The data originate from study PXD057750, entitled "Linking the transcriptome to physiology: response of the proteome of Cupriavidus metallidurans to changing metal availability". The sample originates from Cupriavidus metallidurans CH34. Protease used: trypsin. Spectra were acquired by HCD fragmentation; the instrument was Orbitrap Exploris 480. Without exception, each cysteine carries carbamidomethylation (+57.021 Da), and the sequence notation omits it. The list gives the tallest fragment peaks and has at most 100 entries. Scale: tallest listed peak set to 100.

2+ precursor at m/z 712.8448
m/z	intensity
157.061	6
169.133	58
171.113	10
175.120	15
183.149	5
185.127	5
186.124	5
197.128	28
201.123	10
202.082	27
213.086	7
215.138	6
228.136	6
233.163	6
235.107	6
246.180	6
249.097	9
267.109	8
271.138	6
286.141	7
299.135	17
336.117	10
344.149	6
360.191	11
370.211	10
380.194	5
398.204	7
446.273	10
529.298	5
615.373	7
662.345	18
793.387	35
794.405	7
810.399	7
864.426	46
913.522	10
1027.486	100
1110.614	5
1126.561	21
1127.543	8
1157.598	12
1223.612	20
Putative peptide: SNPVYAMSEALSR, probability 0.99
Elemental formula: C60H97N17O21S
Mass error: -1.1 ppm
Explained intensity: 74%
Bond coverage: 8 of 12
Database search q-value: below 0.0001
Source protein: Peptidase M20 dimerisation domain-containing protein (Rmet_3665, Q1LH39)
Location: 255-267
Species: Cupriavidus metallidurans
Fragment annotation: 1027.486 (y9+) | 169.133 (int. PV-CO) | 864.426 (y8+) | 793.387 (y7+) | 197.128 (int. PV) | 202.082 (b2+) | 1126.561 (y10+) | 1223.612 (y11+) | 662.345 (y6+) | 299.135 (b3+) | 175.120 (y1+) | 360.191 (int. PVY) | 201.123 (int. LS) | 446.273 (y4+) | 370.211 (a4+) | 398.204 (b4+) | 271.138 (a3+) | 235.107 (int. YA) | 185.127 (int. AL) | 380.194 (b4-H2O+)